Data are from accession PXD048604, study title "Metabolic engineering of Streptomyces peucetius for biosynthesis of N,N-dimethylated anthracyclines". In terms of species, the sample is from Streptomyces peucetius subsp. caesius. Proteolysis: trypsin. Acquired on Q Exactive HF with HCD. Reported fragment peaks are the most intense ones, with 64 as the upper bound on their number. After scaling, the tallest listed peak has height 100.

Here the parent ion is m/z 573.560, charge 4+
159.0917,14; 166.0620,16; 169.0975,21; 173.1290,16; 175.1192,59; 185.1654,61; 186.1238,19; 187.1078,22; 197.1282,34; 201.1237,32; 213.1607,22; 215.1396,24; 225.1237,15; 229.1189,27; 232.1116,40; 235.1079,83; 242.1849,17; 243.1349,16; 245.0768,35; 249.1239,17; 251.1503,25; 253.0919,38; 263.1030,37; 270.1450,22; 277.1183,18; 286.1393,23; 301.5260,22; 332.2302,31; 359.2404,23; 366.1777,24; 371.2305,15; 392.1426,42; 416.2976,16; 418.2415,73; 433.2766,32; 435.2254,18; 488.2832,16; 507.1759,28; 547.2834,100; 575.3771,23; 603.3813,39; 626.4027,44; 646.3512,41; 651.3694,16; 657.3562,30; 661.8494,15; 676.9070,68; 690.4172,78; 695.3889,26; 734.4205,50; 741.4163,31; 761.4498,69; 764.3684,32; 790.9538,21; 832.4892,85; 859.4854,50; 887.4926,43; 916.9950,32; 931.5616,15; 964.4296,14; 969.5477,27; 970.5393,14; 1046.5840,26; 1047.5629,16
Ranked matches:
1) LKELEQIDFEDVAASGLTK[+57.0215]K (tentative)
2) LKELEQIDFEDVAASGLTKK[+57.0215] (speculative)
The fragments leave the site open.
Observed mass: 2290.211 Da
What each peak is for the first candidate:
159.0917,14 [?]; 166.0620,16 [?]; 169.0975,21 [?]; 173.1290,16 [?]; 175.1192,59 [?]; 185.1654,61 [?]; 186.1238,19 [?]; 187.1078,22 [?]; 197.1282,34 [?]; 201.1237,32 [?]; 213.1607,22 [?]; 215.1396,24 [?]; 225.1237,15 [?]; 229.1189,27 [?]; 232.1116,40 [?]; 235.1079,83 [?]; 242.1849,17 [b2]; 243.1349,16 [?]; 245.0768,35 [?]; 249.1239,17 [?]; 251.1503,25 [?]; 253.0919,38 [?]; 263.1030,37 [?]; 270.1450,22 [?]; 277.1183,18 [?]; 286.1393,23 [internal DVA]; 301.5260,22 [?]; 332.2302,31 [y2]; 359.2404,23 [?]; 366.1777,24 [?]; 371.2305,15 [b3]; 392.1426,42 [internal DFE]; 416.2976,16 [?]; 418.2415,73 [?]; 433.2766,32 [y3]; 435.2254,18 [?]; 488.2832,16 [?]; 507.1759,28 [internal DFED]; 547.2834,100 [?]; 575.3771,23 [?]; 603.3813,39 [y5]; 626.4027,44 [?]; 646.3512,41 [?]; 651.3694,16 [?]; 657.3562,30 [?]; 661.8494,15 [y12²⁺]; 676.9070,68 [?]; 690.4172,78 [y6]; 695.3889,26 [?]; 734.4205,50 [?]; 741.4163,31 [b6]; 761.4498,69 [y7]; 764.3684,32 [?]; 790.9538,21 [?]; 832.4892,85 [y8]; 859.4854,50 [?]; 887.4926,43 [?]; 916.9950,32 [?]; 931.5616,15 [y9]; 964.4296,14 [?]; 969.5477,27 [?]; 970.5393,14 [?]; 1046.5840,26 [y10]; 1047.5629,16 [?]